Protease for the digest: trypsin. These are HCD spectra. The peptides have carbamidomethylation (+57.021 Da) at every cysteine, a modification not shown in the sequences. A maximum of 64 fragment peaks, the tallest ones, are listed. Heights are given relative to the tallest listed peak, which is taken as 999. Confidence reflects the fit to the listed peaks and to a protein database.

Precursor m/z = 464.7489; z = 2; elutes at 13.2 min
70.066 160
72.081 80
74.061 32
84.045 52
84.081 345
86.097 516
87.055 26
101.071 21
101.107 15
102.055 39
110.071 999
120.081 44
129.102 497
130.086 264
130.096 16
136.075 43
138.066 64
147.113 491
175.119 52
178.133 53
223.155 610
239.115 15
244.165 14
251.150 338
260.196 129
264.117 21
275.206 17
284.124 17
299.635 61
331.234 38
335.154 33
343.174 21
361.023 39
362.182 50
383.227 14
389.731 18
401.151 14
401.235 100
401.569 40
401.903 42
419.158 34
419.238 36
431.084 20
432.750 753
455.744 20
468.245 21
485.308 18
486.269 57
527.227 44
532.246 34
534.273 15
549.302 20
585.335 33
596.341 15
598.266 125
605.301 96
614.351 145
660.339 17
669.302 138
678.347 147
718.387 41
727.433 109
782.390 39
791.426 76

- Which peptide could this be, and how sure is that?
  HIEM[+15.9949]AALK (confidence 99%)

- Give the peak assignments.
  84.045 -> immonium E-H2O, 84.081 -> immonium K-NH3, 86.097 -> immonium L/I, 101.107 -> immonium K, 102.055 -> immonium E, 110.071 -> immonium H, 129.102 -> y1-H2O, 130.086 -> y1-NH3, 147.113 -> y1, 223.155 -> a2, 251.150 -> b2, 260.196 -> y2, 264.117 -> b4++, 299.635 -> b5++, 331.234 -> y3, 335.154 -> b6++, 362.182 -> b3-H2O, 419.158 -> int EM[+15.9949]AA, 432.750 -> precursor-CH4SO++, 455.744 -> precursor-H2O++, 485.308 -> y5-CH4SO, 527.227 -> b4, 549.302 -> y5, 598.266 -> b5, 605.301 -> b6-CH4SO, 614.351 -> y6-CH4SO, 660.339 -> y6-H2O, 669.302 -> b6, 678.347 -> y6, 718.387 -> b7-CH4SO, 727.433 -> y7-CH4SO, 782.390 -> b7, 791.426 -> y7

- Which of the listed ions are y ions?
  y1, y2, y3, y5, y6 and y7.

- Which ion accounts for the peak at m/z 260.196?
  m/z 260.196 is y2: the last 2 residues (LK), charge 1+.

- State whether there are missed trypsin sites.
  The peptide contains none.

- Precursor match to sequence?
  The theoretical value, m/z 464.7497, yields a relative error of -1.7 ppm.